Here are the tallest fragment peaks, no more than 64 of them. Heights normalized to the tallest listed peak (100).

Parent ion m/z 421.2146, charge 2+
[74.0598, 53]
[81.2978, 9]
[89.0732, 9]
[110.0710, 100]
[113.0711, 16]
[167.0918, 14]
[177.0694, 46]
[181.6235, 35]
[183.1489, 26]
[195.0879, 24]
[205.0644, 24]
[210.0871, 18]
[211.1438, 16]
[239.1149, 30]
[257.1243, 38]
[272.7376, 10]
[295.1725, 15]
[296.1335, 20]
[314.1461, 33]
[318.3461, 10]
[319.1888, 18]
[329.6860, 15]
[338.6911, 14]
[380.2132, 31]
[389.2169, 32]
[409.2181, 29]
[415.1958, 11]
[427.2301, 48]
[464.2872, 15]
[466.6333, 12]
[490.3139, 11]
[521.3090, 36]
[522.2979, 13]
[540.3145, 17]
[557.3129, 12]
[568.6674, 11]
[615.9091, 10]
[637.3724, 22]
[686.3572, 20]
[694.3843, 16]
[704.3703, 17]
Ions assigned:
257.1243,y2 +HT
314.1461,y3 +G
427.2301,y4 +L
540.3145,y5 +I
637.3724,y6 +P
319.1888,y6^2+
694.3843,y7 +G
205.0644,b2 +M(ox)G
239.1149,y2-H2O
296.1335,y3-H2O
409.2181,y4-H2O
338.6911,y7-H2O^2+
464.2872,b5-CH4SO
521.3090,b6-CH4SO
177.0694,a2
389.2169,precursor-CH4SO^2+
167.0918,GH-CO internal
183.1489,PI-CO internal
195.0879,GH internal
211.1438,PI internal
74.0598,imm. T
110.0710,imm. H
Proposed peptide: M(ox)GPILGHT, probability 0.99
Mods: oxidation on M1; Calculated monoisotopic mass: 840.4164 Da; Precursor mass error: -2.1 ppm; Protein match: Large ribosomal subunit protein uL23cz/uL23cy (rpl23-A, P61845); Location: 62-69; Species: Arabidopsis thaliana; Termini: one end was not made by the enzyme; Order not shown by the fragments: H7-T8

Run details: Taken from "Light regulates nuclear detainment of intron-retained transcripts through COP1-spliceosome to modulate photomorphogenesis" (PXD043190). Organism(s): Arabidopsis thaliana. Sample details: genotype: DCS2 overexpression (YFP tag); treatment: immunoprecipitation bait DCS2 (YFP tag). The digestion used trypsin. Data were collected with HCD fragmentation on Orbitrap Fusion.